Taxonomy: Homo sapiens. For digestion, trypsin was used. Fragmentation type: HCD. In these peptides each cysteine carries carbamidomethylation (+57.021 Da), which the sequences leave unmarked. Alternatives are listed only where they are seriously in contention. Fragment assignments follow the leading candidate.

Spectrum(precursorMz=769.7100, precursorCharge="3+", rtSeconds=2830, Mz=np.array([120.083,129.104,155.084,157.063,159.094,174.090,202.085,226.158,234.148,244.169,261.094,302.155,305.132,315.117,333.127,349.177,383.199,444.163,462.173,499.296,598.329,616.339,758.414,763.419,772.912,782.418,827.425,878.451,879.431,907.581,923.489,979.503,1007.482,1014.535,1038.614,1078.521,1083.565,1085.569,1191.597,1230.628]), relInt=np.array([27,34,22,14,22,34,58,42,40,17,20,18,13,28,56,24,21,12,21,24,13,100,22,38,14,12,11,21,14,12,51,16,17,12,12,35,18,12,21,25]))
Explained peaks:
  234.148 y2
  349.177 y3
  616.339 y6
  1007.482 y9
  1078.521 y10
  1191.597 y11
  772.912 y14++
  923.489 y17++
  202.085 b2
  333.127 b3
  462.173 b4
  129.104 y1-H2O
  598.329 y6-H2O
  979.503 y18-NH3++
  315.117 b3-H2O
  444.163 b4-H2O
  174.090 a2
  305.132 a3
  155.084 internal-PG
  226.158 internal-PK
  261.094 internal-ME
  302.155 internal-PGF
  383.199 internal-PGID
  120.083 imm F
Top candidate: NSMEPGFPKQIAEDFPGIDSK [near certain]
Elemental formula: C102H155N25O34S | Order not fixed by the main ion series: N1-S2, P5-F7, P8-Q10, E13-F15, P16-I18, S20-K21